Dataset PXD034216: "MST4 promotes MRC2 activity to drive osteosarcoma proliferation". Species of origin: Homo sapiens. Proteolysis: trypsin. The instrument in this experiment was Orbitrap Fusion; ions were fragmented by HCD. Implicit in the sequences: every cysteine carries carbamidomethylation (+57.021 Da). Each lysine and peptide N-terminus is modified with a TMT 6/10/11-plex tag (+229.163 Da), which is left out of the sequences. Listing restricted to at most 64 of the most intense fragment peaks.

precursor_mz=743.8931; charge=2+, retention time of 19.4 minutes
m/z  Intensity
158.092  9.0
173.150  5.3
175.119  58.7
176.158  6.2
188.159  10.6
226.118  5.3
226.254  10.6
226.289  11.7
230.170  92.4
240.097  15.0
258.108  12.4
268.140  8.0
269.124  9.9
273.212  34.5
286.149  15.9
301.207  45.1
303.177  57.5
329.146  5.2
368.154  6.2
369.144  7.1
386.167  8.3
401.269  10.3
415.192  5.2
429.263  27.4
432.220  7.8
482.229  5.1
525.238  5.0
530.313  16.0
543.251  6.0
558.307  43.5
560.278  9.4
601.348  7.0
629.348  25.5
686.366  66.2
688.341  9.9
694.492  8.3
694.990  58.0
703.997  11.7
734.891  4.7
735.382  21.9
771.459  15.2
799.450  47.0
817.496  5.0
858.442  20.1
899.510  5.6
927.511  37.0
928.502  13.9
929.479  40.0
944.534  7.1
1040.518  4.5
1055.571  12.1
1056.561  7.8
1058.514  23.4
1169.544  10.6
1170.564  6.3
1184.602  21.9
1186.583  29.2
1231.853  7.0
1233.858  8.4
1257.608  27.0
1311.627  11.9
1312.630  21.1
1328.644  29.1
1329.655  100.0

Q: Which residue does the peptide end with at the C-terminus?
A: R (arginine).

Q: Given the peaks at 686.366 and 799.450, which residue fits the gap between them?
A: Spacing 113.084 -> leucine or isoleucine (L/I), residue mass 113.084.

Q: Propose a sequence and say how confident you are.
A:
  AQEAGLQQEQR [high]

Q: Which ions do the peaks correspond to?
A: 175.119 y1, 303.177 y2, 432.220 y3, 560.278 y4, 688.341 y5, 858.442 y7, 929.479 y8, 1058.514 y9, 1186.583 y10, 301.207 b1, 429.263 b2, 558.307 b3, 629.348 b4, 686.366 b5, 799.450 b6, 927.511 b7, 1055.571 b8, 1184.602 b9, 158.092 y1-NH3, 286.149 y2-NH3, 415.192 y3-NH3, 543.251 y4-NH3, 1040.518 y9-H2O, 1169.544 y10-NH3, 273.212 a1, 401.269 a2, 530.313 a3, 601.348 a4, 771.459 a6, 899.510 a7, 734.891 precursor-H2O++, 735.382 precursor-NH3++, 240.097 int QE-H2O, 258.108 int QE, 329.146 int QEA, 368.154 int QQE-H2O, 386.167 int QQE, 230.170 intact tag

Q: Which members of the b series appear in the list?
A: b1, b2, b3, b4, b5, b6, b7, b8 and b9.